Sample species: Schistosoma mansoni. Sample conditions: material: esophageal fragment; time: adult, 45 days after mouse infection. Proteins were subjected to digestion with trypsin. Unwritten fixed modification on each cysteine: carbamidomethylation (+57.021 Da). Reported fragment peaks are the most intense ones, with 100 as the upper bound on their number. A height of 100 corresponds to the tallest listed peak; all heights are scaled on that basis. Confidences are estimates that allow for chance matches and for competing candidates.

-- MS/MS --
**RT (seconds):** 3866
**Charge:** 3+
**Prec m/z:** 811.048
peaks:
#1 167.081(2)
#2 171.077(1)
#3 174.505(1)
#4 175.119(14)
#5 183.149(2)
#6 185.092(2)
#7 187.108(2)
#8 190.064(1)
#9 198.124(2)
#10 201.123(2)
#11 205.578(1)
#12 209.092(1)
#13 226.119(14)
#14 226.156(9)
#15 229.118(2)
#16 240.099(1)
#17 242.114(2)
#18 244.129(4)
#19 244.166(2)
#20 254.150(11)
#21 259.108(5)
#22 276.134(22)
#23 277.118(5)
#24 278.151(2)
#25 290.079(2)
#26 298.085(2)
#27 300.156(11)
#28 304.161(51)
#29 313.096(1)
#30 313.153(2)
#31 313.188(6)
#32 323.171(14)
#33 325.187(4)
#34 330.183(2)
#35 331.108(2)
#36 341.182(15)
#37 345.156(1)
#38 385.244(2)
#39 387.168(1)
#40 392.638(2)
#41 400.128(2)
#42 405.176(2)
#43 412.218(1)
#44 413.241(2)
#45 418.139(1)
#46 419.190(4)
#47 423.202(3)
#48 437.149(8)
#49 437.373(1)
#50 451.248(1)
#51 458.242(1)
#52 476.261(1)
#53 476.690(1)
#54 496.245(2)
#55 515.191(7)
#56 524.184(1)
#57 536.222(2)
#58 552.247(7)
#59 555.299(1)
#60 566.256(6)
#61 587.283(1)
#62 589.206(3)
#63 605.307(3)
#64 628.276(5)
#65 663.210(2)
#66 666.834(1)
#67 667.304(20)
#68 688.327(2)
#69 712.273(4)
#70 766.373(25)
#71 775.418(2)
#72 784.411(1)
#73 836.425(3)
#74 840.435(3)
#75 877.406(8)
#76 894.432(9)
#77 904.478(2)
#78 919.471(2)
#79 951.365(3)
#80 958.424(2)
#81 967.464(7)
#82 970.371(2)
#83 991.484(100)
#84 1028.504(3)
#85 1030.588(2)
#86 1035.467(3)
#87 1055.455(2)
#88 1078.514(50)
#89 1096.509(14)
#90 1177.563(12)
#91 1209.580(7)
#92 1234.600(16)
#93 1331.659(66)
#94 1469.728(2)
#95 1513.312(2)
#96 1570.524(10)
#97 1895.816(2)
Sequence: FQFECSTSIPGVSPQVTFDER
How sure: 99%
Modified residues: only the fixed ones
Formula: C107H159N27O36S
Monoisotopic mass: 2430.1162 Da
Bond coverage: 15 of 20
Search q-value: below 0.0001
Precursor neutral mass: 2430.122 Da
Residues whose order the peaks leave open: F1-Q2, S6-I9, G11-V12
Peak labels:
991.484	y8
1331.659	y12
304.161	y2
1078.514	y9
766.373	y6
276.134	b2
667.304	y5
1234.600	y11
341.182	int. PGVS
226.119	int. PQ
175.119	y1
254.150	int. PGV
894.432	y7
437.149	int. FEC
877.406	y7-NH3
552.247	b4
566.256	y4
277.118	int. FE
259.108	b2-NH3
325.187	int. PQV
712.273	b5
244.129	int. GVS
419.190	y3
423.202	b3
185.092	int. SP
405.176	int. QFE
290.079	int. EC
167.081	int. SP-H2O
198.124	int. PQ-CO
187.108	int. VS
201.123	int. SI
313.153	int. SPQ
496.245	y8++
688.327	int. PQVTFD
524.184	int. FECS
387.168	int. QFE-H2O
412.218	int. VSPQ